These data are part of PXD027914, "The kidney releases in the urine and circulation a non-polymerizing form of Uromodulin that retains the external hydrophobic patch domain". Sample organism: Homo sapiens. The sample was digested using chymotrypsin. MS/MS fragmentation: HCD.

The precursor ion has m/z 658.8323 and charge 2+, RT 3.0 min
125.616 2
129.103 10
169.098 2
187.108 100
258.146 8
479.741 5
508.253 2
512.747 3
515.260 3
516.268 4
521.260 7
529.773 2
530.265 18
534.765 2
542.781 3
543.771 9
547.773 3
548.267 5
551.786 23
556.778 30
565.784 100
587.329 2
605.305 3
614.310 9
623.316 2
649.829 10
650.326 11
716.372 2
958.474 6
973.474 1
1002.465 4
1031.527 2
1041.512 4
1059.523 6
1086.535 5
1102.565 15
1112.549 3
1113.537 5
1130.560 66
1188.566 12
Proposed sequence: KGGTSREGGQTAPA - near certain
Molecular formula: C52H89N19O21 | Calculated monoisotopic mass: 1315.6480 Da | Protein: Gelsolin (GSN, P06396) | Location: 548-561 | Taxon: Homo sapiens | Measured neutral mass: 1315.650 Da
Interpreted peaks: b2-NH3+ at 169.10; y2+ at 187.11; y3+ at 258.15; b10++ at 479.74; b11-H2O++ at 521.26; b11++ at 530.27; b12-H2O++ at 556.78; b12++ at 565.78; b6+ at 587.33; b13-H2O++ at 605.31; b13++ at 614.31; parent-H2O++ at 649.83; parent-NH3++ at 650.33; b7+ at 716.37; b10+ at 958.47; y10+ at 973.47; a11+ at 1031.53; b11-H2O+ at 1041.51; b11+ at 1059.52; a12+ at 1102.57; b12-H2O+ at 1112.55; b12-NH3+ at 1113.54; b12+ at 1130.56; y13+ at 1188.57